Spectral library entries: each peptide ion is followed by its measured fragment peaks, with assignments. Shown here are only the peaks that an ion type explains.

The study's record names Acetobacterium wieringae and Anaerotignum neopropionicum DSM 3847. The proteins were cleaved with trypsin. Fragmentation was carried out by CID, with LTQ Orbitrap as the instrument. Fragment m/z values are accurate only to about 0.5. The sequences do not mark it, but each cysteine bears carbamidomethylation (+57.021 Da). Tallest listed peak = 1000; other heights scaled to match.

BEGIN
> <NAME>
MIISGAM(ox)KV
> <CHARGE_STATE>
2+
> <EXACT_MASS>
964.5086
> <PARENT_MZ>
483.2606
      m/z         I     label
    217.2       330        a2
    229.0        97     y2-17
    245.0       294        b2
    358.2        65        b3
    445.3        36        b4
    521.3        91        y5
    608.3       456        y6
    720.2        99        b7
    721.4      1000        y7
    834.4        70        y8
    848.3        60        b8
END
Confidence: 99%

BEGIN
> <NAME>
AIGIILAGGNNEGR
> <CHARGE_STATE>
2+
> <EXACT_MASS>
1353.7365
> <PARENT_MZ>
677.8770
      m/z         I     label
    232.1        82        y2
    327.2        40        a4
    355.2       107        b4
    468.3       150        b5
    475.3        65        y4
    581.4       188        b6
    589.4        91        y5
    646.4       258        y6
    652.3       463        b7
    668.8       122 precursor-18^2+
    691.6        23     b8-18
    703.4      1000        y7
    709.6        79        b8
    774.6       469        y8
    880.4        68       b10
    887.6       440        y9
    966.6        80       a11
    994.5        34       b11
   1000.4       365       y10
END
Confidence: 99%

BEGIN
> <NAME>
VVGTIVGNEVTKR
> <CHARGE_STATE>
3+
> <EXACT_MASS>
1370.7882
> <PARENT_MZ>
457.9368
      m/z         I     label
    171.1        31        a2
    199.1        55        b2
    451.8        34     y8^2+
    508.3        30     y9^2+
    551.4        86     b6-18
    578.5       111 y11-18^2+
    587.5      1000    y11^2+
    627.8        23 y12-18^2+
    636.9        49    y12^2+
    902.6        14        y8
END
Confidence: 99%

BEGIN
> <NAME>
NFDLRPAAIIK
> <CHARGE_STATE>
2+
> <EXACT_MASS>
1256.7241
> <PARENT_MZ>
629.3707
      m/z         I     label
    234.1        33        a2
    245.2        25     b2-17
    260.2        80        y2
    262.1        42        b2
    441.3       551     y8^2+
    444.3        20        y4
    499.9       104     b9^2+
    612.4       138        y6
    646.4        89        b5
    768.4        40        y7
    868.5        31     b8-17
    881.6       139        y8
    885.5       220        b8
    886.5        25 b8 isotope
    970.6       107        a9
    979.7        34     y9-17
    996.6       145        y9
    998.4      1000        b9
    999.6        60 b9 isotope
   1111.6       683       b10
   1112.6       100 b10 isotope
END
Confidence: 99%

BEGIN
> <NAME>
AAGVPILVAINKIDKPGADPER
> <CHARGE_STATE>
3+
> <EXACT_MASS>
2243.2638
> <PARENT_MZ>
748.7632
      m/z         I     label
    299.1        29        b4
    401.3        97        y3
    644.4        26        y6
    649.6       226    y18^3+
    701.6        52    y20^3+
    741.4        47        y7
    812.0        37    y15^2+
    852.4        32     y8-17
    853.5        16 y8-17 isotope
    868.5        30    y16^2+
    869.6        52        y8
    922.6       133    b19^2+
    964.7        26 y18-18^2+
    973.7      1000    y18^2+
   1019.6        20       b11
   1051.7        74    y20^2+
END
Confidence: 99%

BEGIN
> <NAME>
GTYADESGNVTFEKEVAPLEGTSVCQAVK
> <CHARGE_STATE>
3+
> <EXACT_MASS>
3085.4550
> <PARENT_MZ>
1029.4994
      m/z         I     label
    428.2        83     y4-17
    644.9       379    y12^2+
    680.4       105    y13^2+
    704.6       105        y6
    791.4       152        y7
    855.3       245 b16-18^2+
    877.3       106     b9-18
    890.9       506 b17-18^2+
    900.0       368    b17^2+
    949.5       429        y9
    994.3        96       b10
    996.7       160    y18^2+
   1005.3       139    b19^2+
   1069.8       285    b20^2+
   1078.5       148       y10
   1098.3        93    b21^2+
   1148.4        77    b22^2+
   1182.0       196    y22^2+
   1191.5        97       y11
   1225.6       253 y23^2+ or b12-17
   1232.7       200 b24-18^2+
   1241.7       283    b24^2+
   1270.6       145    y12-18
   1288.6       798       y12
   1289.9       412    y24^2+
   1321.8       116    b25^2+
   1347.7       145    y25^2+
   1359.7       448       y13
   1383.3       123    y26^2+
   1386.1        76    b26^2+
   1421.6       257    b27^2+
   1461.7       154 b28-18^2+
   1470.6      1000    b28^2+
   1727.9       160       b16
   1798.6       495       b17
   1799.5        80 b17 isotope
END
Confidence: 99%